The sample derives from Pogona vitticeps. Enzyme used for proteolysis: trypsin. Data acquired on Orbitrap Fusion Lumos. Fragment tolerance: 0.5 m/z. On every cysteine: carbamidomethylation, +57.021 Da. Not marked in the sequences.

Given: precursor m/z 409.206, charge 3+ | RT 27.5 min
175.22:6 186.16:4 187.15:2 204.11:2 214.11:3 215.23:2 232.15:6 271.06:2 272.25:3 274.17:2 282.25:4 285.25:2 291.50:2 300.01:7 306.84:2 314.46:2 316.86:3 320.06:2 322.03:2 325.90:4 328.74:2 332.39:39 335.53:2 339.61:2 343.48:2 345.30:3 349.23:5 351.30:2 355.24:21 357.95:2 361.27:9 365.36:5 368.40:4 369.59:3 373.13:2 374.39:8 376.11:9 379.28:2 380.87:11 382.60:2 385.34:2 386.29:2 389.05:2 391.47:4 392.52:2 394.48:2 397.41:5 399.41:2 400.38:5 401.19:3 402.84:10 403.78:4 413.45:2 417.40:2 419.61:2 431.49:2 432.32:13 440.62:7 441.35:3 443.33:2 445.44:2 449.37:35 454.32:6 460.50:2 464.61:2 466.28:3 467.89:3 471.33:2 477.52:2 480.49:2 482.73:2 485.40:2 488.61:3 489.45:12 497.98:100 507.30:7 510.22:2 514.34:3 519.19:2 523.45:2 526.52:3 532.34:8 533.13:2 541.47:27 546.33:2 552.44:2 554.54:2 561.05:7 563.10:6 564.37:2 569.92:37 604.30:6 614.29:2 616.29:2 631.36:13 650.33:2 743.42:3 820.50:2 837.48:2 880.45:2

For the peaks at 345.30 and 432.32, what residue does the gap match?
A gap of 87.02 fits serine (S), residue mass 87.03.

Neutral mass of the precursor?
1224.596 Da, found by subtracting 1.00728 from the m/z and multiplying the difference by 3.

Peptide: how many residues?
Residues: 12.

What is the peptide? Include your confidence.
SGSPHRGDSIGR
Confidence: secure, 99%

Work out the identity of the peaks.
175.22 (y1), 332.39 (y9^3+ or b10^3+), 345.30 (y3), 361.27 (y10^3+), 380.87 (y7^2+), 432.32 (y4), 449.37 (y8^2+), 466.28 (b5), 497.98 (y9^2+ or b10^2+), 532.34 (y10-H2O^2+), 541.47 (y10^2+), 569.92 (y11^2+)